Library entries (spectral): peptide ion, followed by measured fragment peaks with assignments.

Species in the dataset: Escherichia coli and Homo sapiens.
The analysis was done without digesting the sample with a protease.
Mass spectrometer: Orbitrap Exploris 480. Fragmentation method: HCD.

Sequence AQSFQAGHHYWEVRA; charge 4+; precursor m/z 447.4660
960.471 47.3 [y7]
823.409 60.5 [y6]
707.360 31.4
706.354 11.2
677.319 17.5 [y11++]
674.385 11.0
673.892 30.5
673.644 24.9
668.816 72.4 [y11-NH3++]
668.322 23.6 [y11-H2O++]
660.346 50.0 [y5]
648.628 15.9
616.854 10.8
613.296 51.6 [y10++]
608.281 11.3
577.776 24.9 [y9++]
566.936 10.6
561.929 11.7
560.258 11.8
549.259 12.6 [y8++]
480.738 25.5 [y7++]
475.787 14.6
474.269 31.5 [y4]
429.312 13.6
420.729 12.9
361.027 43.0
345.226 36.5 [y3]
266.125 11.0 [int(AGH)]
207.113 95.4
200.103 30.7 [b2]
187.108 14.8
185.165 21.6
183.076 29.0 [b2-NH3]
166.049 15.2
159.113 29.4
159.092 16.7 [Imm-W]
136.076 50.5 [Imm-Y]
129.102 78.6
120.081 100.0 [Imm-F]
110.071 64.5 [Imm-H]
Confidence in the match: firm